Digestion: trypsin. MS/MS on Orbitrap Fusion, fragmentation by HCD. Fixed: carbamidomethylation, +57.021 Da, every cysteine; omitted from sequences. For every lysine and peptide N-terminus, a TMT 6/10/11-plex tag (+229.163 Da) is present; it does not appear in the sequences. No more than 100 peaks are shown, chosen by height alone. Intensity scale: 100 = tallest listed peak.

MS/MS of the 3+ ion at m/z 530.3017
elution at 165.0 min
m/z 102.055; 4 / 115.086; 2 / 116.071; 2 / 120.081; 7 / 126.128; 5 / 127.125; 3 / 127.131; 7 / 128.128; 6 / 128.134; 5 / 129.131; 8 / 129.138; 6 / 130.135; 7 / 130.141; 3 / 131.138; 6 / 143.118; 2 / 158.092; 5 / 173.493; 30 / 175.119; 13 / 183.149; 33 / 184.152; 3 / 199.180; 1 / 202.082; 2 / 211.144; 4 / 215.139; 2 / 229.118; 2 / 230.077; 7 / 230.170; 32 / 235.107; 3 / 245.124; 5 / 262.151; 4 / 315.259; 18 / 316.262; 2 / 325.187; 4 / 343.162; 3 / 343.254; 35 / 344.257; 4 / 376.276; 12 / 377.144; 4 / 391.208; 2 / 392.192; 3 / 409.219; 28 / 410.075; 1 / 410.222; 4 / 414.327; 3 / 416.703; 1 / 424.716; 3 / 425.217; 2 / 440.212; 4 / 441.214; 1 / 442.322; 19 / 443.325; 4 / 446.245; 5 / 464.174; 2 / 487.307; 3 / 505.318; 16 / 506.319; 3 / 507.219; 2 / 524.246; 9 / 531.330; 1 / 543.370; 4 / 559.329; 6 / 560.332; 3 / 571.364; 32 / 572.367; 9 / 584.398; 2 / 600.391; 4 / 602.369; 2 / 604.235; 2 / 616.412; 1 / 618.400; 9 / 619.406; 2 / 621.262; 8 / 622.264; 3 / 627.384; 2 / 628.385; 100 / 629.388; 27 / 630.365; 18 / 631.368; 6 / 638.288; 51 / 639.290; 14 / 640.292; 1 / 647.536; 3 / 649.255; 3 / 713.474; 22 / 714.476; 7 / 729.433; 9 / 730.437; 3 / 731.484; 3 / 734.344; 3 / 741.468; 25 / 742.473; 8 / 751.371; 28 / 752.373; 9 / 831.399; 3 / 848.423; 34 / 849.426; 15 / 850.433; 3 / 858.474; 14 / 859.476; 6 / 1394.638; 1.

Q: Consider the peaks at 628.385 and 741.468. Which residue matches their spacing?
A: Gap of 113.083 observed, consistent with residue mass 113.084 for leucine or isoleucine (L/I).

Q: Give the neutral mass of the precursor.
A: The calculation (m/z − 1.00728) × 3 returns 1587.883 Da.

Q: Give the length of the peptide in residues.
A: Residues: 12.

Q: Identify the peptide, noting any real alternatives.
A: IVEGLPINDFSR (prob. 99%)

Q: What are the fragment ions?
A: E immonium = 102.055, F immonium = 120.081, tag reporter = 126.128, tag reporter = 127.125, tag reporter = 127.131, tag reporter = 128.128, tag reporter = 128.134, tag reporter = 129.131, tag reporter = 129.138, tag reporter = 130.135, tag reporter = 130.141, tag reporter = 131.138, y1-NH3 = 158.092, y1 = 175.119, internal LP-CO = 183.149, internal LP-CO M+1 = 184.152, internal ND-CO = 202.082, internal LP = 211.144, internal VE = 229.118, internal ND = 230.077, whole tag = 230.170, internal FS = 235.107, y2-NH3 = 245.124, y2 = 262.151, a1 = 315.259, a1 M+1 = 316.262, internal PIN = 325.187, internal IND = 343.162, b1 = 343.254, b1 M+1 = 344.257, internal NDF = 377.144, y3-H2O = 391.208, y3-NH3 = 392.192, y3 = 409.219, y3 M+1 = 410.222, a2 = 414.327, y7++ = 424.716, y7++ M+1 = 425.217, internal PIND = 440.212, internal PIND M+1 = 441.214, b2 = 442.322, b2 M+1 = 443.325, internal NDFS = 464.174, y4-NH3 = 507.219, y4 = 524.246, a3 = 543.370, b3 = 571.364, b3 M+1 = 572.367, a4 = 600.391, y5-NH3 = 621.262, y5-NH3 M+1 = 622.264, b4 = 628.385, b4 M+1 = 629.388, y5 = 638.288, y5 M+1 = 639.290, y5 M+2 = 640.292, a5 = 713.474, a5 M+1 = 714.476, y6-NH3 = 734.344, b5 = 741.468, b5 M+1 = 742.473, y6 = 751.371, y6 M+1 = 752.373, y7-NH3 = 831.399, y7 = 848.423, y7 M+1 = 849.426, y7 M+2 = 850.433
Looks chimeric with: SELAVEILEK, 3+, precursor 530.32. Ions: y1 = 376.276, b2 = 446.245, y2 = 505.318, b3 = 559.329, y3 = 618.400, b4 = 630.365, b5 = 729.433, y4 = 731.484, b6 = 858.474